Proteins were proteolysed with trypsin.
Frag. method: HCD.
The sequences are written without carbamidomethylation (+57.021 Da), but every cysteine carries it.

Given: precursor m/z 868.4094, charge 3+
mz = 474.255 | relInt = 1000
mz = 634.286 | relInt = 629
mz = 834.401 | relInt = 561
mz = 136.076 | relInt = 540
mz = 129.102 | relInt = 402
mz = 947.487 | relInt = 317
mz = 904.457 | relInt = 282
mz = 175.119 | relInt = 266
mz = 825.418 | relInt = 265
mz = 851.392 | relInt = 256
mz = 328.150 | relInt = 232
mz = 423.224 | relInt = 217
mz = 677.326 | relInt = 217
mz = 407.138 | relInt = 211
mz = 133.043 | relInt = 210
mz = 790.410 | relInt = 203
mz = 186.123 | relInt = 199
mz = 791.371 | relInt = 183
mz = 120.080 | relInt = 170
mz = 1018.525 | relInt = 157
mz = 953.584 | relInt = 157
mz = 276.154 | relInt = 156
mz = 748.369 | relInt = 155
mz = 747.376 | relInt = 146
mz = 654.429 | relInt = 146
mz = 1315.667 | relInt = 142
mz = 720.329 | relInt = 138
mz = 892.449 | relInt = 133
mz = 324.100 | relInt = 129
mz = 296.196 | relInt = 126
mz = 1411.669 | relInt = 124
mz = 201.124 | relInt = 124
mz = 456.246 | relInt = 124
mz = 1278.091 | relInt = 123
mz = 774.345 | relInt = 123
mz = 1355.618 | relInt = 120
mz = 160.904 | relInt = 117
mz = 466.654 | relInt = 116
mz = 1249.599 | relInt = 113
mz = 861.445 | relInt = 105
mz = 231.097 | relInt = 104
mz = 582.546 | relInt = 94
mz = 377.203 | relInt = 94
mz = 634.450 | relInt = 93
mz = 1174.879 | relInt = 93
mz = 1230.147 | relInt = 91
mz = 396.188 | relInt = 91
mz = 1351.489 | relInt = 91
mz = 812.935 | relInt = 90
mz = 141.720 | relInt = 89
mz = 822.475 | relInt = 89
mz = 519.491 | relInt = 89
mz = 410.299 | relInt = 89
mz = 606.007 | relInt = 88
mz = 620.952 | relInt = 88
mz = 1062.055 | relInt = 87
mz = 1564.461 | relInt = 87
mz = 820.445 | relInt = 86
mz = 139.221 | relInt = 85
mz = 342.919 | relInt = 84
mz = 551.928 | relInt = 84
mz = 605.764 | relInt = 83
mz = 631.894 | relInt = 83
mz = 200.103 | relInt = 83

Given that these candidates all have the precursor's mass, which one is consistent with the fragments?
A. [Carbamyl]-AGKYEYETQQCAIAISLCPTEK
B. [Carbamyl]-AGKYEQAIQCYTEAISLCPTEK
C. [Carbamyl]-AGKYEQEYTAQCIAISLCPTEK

Option B: [Carbamyl]-AGKYEQAIQCYTEAISLCPTEK. For the b and y ions, the match counts are 8 for A, 14 for B and 9 for C.

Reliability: 0.99
Fragment matches:
ion	m/z
y1-H2O	129.10
imm. C(cam)	133.04
imm. Y	136.08
internal-GK	186.12
internal-QA	200.10
internal-IS	201.12
internal-TE	231.10
y2	276.15
internal-CY	324.10
internal-PTE	328.15
y3	377.20
b7^2	396.19
y4-H2O	456.25
y4	474.26
y5	634.29
b6	720.33
y6	747.38
b7-NH3	774.35
b7	791.37
y7	834.40
b8	904.46
y8	947.49
y9	1018.53
b11	1355.62
y12	1411.67